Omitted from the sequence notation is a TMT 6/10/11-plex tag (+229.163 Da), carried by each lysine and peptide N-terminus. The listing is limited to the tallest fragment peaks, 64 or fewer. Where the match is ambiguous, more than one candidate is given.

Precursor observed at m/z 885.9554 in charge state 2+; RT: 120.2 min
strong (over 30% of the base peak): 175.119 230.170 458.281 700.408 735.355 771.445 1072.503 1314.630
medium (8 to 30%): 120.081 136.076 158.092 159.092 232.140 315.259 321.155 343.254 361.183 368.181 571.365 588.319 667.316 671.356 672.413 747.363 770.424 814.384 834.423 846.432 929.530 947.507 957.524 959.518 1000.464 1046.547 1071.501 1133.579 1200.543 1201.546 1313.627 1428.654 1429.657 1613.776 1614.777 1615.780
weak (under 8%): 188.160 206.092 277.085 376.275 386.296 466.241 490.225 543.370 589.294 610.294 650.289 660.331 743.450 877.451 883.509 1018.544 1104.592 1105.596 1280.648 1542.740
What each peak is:
m/z 175.12: y1 +R
m/z 466.24: y4 +GAY
m/z 610.29: y6 +GS
m/z 667.32: y7 +G
m/z 814.38: y8 +F
m/z 1000.46: y9 +W
m/z 1071.50: y10 +A
m/z 1200.54: y11 +E
m/z 1313.63: y12 +L
m/z 1428.65: y13 +D
m/z 343.25: b1 +L
m/z 458.28: b2 +D
m/z 571.37: b3 +L
m/z 700.41: b4 +E
m/z 771.45: b5 +A
m/z 957.52: b6 +W
m/z 1104.59: b7 +F
m/z 158.09: y1-NH3
m/z 321.16: y2-NH3
m/z 650.29: y7-NH3
m/z 315.26: a1
m/z 543.37: a3
m/z 672.41: a4
m/z 743.45: a5
m/z 929.53: a6
m/z 120.08: imm(F)
m/z 136.08: imm(Y)
m/z 159.09: imm(W)
m/z 230.17: whole tag
m/z 1072.50: y10+i
m/z 1105.60: b7+i
m/z 1201.55: y11+i
m/z 1314.63: y12+i
m/z 1429.66: y13+i
Likeliest peptide: LDLEAWFGGSGAYR - confident
Modified residues: only the fixed ones
Molecular formula: C79[13C]4H120N19[15N]O23
Calculated mass: 1769.8940 Da
Error: +1.3 ppm
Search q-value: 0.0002
From protein: serine--tRNA ligase (SerRS, Q9VQL1)
Species: Drosophila melanogaster
Precursor neutral mass: 1769.896 Da

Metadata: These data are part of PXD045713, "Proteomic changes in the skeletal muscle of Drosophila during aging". Derived from Drosophila melanogaster. The protease used was trypsin. Which instrument and fragmentation? Orbitrap Fusion and HCD.